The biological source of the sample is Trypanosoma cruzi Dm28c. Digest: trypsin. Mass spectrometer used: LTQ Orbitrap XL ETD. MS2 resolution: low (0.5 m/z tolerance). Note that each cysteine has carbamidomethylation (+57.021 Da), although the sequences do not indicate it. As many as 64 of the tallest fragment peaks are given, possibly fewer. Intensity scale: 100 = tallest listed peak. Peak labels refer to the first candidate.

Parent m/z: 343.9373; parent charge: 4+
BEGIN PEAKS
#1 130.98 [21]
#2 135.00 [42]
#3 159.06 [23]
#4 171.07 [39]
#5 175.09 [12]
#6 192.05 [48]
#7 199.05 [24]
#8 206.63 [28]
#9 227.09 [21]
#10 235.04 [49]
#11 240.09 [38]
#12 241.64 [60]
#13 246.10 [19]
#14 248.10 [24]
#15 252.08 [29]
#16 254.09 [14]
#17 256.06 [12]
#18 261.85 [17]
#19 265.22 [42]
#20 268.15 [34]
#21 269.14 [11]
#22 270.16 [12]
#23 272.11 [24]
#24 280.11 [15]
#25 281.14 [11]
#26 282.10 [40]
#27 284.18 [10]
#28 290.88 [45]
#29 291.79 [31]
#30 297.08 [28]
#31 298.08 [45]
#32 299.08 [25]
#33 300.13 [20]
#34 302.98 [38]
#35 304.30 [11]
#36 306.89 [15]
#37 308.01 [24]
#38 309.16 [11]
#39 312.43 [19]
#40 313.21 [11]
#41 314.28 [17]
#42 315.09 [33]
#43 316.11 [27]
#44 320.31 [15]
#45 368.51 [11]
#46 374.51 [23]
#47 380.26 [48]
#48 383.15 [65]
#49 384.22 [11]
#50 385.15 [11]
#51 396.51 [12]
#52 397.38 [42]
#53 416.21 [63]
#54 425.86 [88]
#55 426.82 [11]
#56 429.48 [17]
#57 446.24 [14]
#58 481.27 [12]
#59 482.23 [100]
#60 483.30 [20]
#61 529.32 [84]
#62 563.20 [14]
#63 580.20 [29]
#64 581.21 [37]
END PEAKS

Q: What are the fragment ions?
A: y1 175.09; b2 235.04; y2 246.10; y3 383.15; y3 isotope 384.22; y7++ 397.38; y8++ 425.86; b8++ 446.24; y4 482.23; y4 isotope 483.30; b5 580.20; y5 581.21

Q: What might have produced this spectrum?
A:
1. PHCQGIVVVHAR (high, 99%)